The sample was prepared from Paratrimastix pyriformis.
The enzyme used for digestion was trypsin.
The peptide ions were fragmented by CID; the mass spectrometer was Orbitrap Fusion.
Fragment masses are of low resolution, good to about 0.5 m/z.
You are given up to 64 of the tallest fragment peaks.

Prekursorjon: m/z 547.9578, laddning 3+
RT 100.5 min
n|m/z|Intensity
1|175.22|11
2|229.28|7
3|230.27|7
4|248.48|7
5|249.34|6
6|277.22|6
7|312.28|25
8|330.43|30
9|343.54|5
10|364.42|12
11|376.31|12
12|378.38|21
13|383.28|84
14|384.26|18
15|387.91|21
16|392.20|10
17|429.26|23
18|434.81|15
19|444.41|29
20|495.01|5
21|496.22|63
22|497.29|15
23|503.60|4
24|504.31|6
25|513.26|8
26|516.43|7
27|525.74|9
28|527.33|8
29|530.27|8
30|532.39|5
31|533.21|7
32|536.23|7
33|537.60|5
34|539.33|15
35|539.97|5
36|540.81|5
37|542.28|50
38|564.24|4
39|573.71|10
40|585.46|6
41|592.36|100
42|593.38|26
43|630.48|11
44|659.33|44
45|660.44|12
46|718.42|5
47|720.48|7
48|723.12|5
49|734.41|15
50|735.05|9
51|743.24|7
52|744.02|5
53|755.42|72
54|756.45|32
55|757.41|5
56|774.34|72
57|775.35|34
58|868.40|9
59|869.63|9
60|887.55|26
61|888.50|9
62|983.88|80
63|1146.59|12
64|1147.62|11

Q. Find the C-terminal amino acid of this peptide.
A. R = arginine.

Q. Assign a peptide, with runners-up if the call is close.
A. (tmt)-AQYYLDYLAHR (prob. 99%)

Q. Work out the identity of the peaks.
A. 592.36 (b3); 383.28 (y3); 774.34 (y6); 755.42 (b4); 496.22 (y4); 542.28 (p-H2O+++); 659.33 (y5); 775.35 (y6 isotope); 756.45 (b4 isotope); 330.43 (y5++); 444.41 (y7++); 887.55 (y7); 593.38 (b3 isotope); 312.28 (y2); 429.26 (b2); 387.91 (y6++); 378.38 (b4++); 384.26 (y3 isotope); 434.81 (b5++); 497.29 (y4 isotope); 734.41 (b10++); 660.44 (y5 isotope); 1146.59 (b7); 630.48 (b8++); 175.22 (y1); 573.71 (b7++); 888.50 (y7 isotope); 868.40 (b5); 525.74 (y8++)

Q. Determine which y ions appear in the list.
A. y1, y2, y3, y4, y5, y6, y7 and y8.